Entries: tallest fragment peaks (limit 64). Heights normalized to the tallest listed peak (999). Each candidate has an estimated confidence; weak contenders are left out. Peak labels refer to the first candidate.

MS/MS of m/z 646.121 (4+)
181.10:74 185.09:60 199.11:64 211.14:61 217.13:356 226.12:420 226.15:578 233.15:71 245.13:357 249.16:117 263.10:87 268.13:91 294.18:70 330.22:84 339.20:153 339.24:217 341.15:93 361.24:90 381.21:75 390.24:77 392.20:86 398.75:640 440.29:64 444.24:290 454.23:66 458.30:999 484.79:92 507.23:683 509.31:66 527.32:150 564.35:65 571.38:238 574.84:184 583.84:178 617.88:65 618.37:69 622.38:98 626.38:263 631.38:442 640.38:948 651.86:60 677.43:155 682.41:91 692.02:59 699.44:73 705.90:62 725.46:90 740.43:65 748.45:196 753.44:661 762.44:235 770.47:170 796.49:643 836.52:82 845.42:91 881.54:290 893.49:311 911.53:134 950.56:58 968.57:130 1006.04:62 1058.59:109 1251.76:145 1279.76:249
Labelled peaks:
y4	458.30
b12²⁺	640.38
int PFFD	507.23
b7	753.44
y7	796.49
y7²⁺	398.75
int PK	226.15
b12-H2O²⁺	631.38
int PQ	226.12
int PF	245.13
int PF-CO	217.13
b16²⁺	893.49
b4	444.24
b8	881.54
b12	1279.76
y5	571.38
b14²⁺	762.44
b11-H2O²⁺	574.84
b11²⁺	583.84
int PQIPKL	677.43
a12	1251.76
y8	911.53
b9	968.57
y9	1058.59
int DPQ	341.15
b9²⁺	484.79
y6-NH3	682.41
y3	361.24
int FD	263.10
int PFF	392.20
y7-NH3²⁺	390.24
int PT-H2O	181.10
y6	699.44
y2	233.15
int DPQI	454.23
int PQIPK	564.35
int PT	199.11
y4-H2O	440.29
b18²⁺	1006.04
int IP	211.14
y11²⁺	651.86
int SP	185.09
b9-H2O	950.56
Best match: GRVMPVLKSPTIPFFDPQIPKLT
P(correct): 0.99
Could also be: n/a
Chemical formula: C122H197N29O30S; Monoisotopic mass: 2580.4502 Da; Protein: Beta-casein (CSN2, P05814); Position in protein: 112-134; Precursor neutral mass: 2580.455 Da

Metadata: Species: Homo sapiens. Experimental condition: material: breast milk. Spectra were acquired by HCD fragmentation.